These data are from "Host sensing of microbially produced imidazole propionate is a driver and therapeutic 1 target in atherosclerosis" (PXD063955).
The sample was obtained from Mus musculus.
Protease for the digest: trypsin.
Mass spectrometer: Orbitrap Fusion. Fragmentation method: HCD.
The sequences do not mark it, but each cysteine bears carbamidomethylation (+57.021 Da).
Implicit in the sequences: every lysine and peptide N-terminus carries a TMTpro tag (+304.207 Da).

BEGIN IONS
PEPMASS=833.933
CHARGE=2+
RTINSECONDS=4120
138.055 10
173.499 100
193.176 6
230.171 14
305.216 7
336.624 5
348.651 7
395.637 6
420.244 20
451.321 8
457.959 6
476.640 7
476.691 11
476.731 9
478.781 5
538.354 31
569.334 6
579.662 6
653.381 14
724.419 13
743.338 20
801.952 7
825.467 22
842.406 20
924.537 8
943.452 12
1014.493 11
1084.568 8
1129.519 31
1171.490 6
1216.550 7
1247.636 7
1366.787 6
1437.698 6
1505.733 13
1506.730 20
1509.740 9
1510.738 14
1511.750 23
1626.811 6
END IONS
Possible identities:
  DYCVTAN(+0.98)SK (99%)
Calculated monoisotopic mass: 1665.8529 Da
Explained intensity: 43%
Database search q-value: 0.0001
Species: Mus musculus
Observed mass: 1665.851 Da
Annotated peaks:
451.321  y1
538.354  y2
653.381  y3
724.419  y4
825.467  y5
924.537  y6
1084.568  y7
1247.636  y8
420.244  b1
743.338  b3
842.406  b4
943.452  b5
1014.493  b6
1129.519  b7
1216.550  b8
305.216  whole tag